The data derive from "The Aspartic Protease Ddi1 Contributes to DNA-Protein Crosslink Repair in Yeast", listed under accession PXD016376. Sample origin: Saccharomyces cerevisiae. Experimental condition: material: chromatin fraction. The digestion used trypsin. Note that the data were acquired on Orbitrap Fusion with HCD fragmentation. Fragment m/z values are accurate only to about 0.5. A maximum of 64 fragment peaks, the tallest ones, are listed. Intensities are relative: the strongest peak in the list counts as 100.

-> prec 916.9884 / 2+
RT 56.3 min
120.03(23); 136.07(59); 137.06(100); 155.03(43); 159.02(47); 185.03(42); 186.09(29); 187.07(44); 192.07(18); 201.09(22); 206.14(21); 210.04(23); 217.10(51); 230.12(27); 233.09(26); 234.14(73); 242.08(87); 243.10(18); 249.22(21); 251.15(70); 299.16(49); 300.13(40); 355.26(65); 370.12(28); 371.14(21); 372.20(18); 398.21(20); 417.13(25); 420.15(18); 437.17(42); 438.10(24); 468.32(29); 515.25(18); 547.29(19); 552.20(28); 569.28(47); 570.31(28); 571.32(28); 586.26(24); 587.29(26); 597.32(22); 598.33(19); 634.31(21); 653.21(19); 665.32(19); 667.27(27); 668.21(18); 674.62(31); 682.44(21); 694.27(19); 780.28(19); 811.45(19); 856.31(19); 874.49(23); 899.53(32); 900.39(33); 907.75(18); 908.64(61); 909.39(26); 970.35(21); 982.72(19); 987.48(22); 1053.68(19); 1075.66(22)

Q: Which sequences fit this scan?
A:
- NK[Label:13C(6)15N(2)]WDDLNEQLTLLSK[Label:13C(6)15N(2)], 0.99

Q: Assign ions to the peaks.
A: 155.03 -> y1, 242.08 -> y2, 355.26 -> y3, 468.32 -> y4, 569.28 -> y5, 682.44 -> y6, 1053.68 -> y9, 251.15 -> b2, 437.17 -> b3, 552.20 -> b4, 667.27 -> b5, 780.28 -> b6, 137.06 -> y1-H2O, 233.09 -> b2-H2O, 234.14 -> b2-NH3, 420.15 -> b3-NH3, 159.02 -> Imm-W

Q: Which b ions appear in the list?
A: b2, b3, b4, b5 and b6.